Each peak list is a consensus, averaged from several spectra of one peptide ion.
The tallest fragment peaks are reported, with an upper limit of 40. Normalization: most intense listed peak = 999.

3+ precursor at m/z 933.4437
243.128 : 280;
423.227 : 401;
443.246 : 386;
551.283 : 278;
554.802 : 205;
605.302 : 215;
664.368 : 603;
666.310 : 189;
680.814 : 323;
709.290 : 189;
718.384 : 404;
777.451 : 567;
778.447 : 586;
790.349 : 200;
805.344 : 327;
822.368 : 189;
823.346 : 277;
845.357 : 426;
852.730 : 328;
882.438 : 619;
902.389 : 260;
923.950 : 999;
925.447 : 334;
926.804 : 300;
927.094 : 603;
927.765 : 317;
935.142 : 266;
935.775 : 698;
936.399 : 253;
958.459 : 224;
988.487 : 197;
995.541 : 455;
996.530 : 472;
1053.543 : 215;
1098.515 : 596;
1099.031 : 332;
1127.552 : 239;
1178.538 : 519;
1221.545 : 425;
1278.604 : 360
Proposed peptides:
- ELLSC(+57.02)GYQ(+0.98)PDHEPYLSMLLQTFR (prob. 99%)
PTMs: carbamidomethylation on C5 and deamidation on Q8 | Elemental formula: C125H188N30O39S2 | Theoretical neutral mass: 2797.3091 Da | Intensity explained: 54% | Order not fixed by the main ion series: E1-L2, L3-S4, G6-Y7, P9-Y14, S16-M17, T21-R23
Annotation:
- y(3), 423.227
- y(4), 551.283
- y(5), 664.368
- y(6), 777.451
- y(8), 995.541
- y(9)^2, 554.802
- y(15)^2, 923.950
- y(16)^2, 988.487
- y(18)^2, 1098.515
- y(19)^2, 1178.538
- y(21)^2, 1278.604
- y(21)^3, 852.730
- b(2), 243.128
- b(4), 443.246
- b(7), 823.346
- b(15)^2, 902.389
- b(7)-18, 805.344
- p-17^3, 927.765
- y(8) 13C, 996.530
- y(18)^2 13C, 1099.031

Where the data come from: Source species: Zea mays. Peptide fragmentation: CID.